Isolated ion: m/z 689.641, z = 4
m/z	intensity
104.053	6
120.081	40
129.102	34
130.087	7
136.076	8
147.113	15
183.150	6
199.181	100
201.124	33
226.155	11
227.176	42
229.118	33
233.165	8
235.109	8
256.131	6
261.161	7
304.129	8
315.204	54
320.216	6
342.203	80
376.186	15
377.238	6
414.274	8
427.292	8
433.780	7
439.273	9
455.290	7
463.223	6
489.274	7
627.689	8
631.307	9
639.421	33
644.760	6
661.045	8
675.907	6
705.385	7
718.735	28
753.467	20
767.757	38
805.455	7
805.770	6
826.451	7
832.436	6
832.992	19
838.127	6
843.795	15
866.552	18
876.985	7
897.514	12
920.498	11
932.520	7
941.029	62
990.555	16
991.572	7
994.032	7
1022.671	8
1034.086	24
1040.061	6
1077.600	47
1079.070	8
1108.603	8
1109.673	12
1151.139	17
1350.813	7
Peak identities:
147.11 → y1
315.20 → y3
414.27 → y4
639.42 → y6
320.22 → y6^2+
753.47 → y7
377.24 → y7^2+
866.55 → y8
433.78 → y8^2+
1109.67 → y11
1350.81 → y14
675.91 → y14^2+
832.99 → y17^2+
897.51 → y18^2+
941.03 → y19^2+
627.69 → y19^3+
990.56 → y20^2+
1034.09 → y21^2+
1077.60 → y22^2+
718.74 → y22^3+
1151.14 → y23^2+
767.76 → y23^3+
805.46 → y24^3+
843.80 → y25^3+
227.18 → b2
342.20 → b3
455.29 → b4
129.10 → y1-H2O
130.09 → y1-NH3
201.12 → y2-NH3
932.52 → y19-NH3^2+
199.18 → a2
427.29 → a4
226.16 → internal-PK
229.12 → internal-LD
233.17 → internal-LF-CO
235.11 → internal-FS
261.16 → internal-LF
376.19 → internal-DLF
463.22 → internal-DLFS
489.27 → internal-LDLF
120.08 → F immonium
Assignment: LLDLFSSVSEGEKAGLSGVLNPKVPAK
How sure: 99%
Molecular formula: C124H207N31O39
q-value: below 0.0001
Protein: A-type ATP synthase subunit I (atpI, Q6LYF2)
Observed mass: 2754.535 Da
Order taken from the database: G11-K13, A14-L16, S17-V19, P22-K23, P25-A26

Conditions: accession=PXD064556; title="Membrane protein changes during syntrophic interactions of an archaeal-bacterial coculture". Organisms in this study: Nitratidesulfovibrio vulgaris str. Hildenborough and Methanococcus maripaludis S2. The sample: treatment: monoculture; material: whole cells; medium: CCMA medium, anaerobic, 37 °C; time: stationary phase. The enzyme used for digestion was trypsin. Spectra from Orbitrap Exploris 480, fragmentation method HCD.